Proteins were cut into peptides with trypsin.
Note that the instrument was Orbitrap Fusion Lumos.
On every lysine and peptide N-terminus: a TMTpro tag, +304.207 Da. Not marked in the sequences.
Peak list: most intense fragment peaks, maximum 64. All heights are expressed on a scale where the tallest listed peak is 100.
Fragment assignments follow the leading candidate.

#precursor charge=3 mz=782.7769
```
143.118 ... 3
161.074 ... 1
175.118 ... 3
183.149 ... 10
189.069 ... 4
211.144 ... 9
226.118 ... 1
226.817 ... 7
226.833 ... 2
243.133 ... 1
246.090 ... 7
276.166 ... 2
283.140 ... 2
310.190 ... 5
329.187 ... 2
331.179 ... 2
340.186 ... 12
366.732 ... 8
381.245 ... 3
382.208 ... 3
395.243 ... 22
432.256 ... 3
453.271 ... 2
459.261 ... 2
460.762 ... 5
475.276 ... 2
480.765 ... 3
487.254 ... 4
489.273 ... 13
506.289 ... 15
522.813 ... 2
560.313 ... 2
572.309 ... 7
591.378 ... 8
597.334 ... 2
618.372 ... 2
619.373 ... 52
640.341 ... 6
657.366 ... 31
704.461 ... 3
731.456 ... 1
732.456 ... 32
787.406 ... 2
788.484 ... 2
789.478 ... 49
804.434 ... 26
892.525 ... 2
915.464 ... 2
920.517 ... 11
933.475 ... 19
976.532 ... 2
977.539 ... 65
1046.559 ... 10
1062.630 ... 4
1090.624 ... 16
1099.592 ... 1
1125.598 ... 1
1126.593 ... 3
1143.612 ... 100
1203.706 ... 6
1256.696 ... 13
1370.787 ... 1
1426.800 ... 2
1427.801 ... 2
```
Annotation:
| m/z | ion |
|---|---|
| 175.12 | y1 +R |
| 276.17 | y2 +T |
| 432.26 | y4 +GV |
| 560.31 | y5 +Q |
| 657.37 | y6 +P |
| 329.19 | y6^2 |
| 804.43 | y7 +F |
| 933.48 | y8 +E |
| 1046.56 | y9 +L |
| 1143.61 | y10 +P |
| 572.31 | y10^2 |
| 1256.70 | y11 +L |
| 1426.80 | y13 +GI |
| 506.29 | b2 +SN |
| 619.37 | b3 +L |
| 732.46 | b4 +I |
| 789.48 | b5 +G |
| 920.52 | b6 +M |
| 977.54 | b7 +G |
| 1090.62 | b8 +I |
| 1203.71 | b9 +L |
| 640.34 | y6-NH3 |
| 787.41 | y7-NH3 |
| 915.46 | y8-H2O |
| 1125.60 | y10-H2O |
| 1126.59 | y10-NH3 |
| 591.38 | a3 |
| 704.46 | a4 |
| 892.53 | a6 |
| 1062.63 | a8 |
| 161.07 | int(GM-CO) |
| 183.15 | int(LP-CO) |
| 189.07 | int(GM) |
| 211.14 | int(LP) |
| 226.12 | int(PQ) |
| 243.13 | int(LE) |
| 246.09 | int(GMG) |
| 283.14 | int(PQG) |
| 340.19 | int(PLE) |
| 382.21 | int(PQGV) |
| 453.27 | int(LPLE) |
| 487.25 | int(PLEF) |
| 1427.80 | y13 iso1 |
Putative peptide: SNLIGMGILPLEFPQGVTR
Assignment confidence: 99%
Competing matches: nothing close
PTMs: only the fixed ones; Formula: C100[13C]7H177N25[15N]2O29S; Calculated mass: 2345.3102 Da; Cleavages seen: 16 of 18; Precursor neutral mass: 2345.309 Da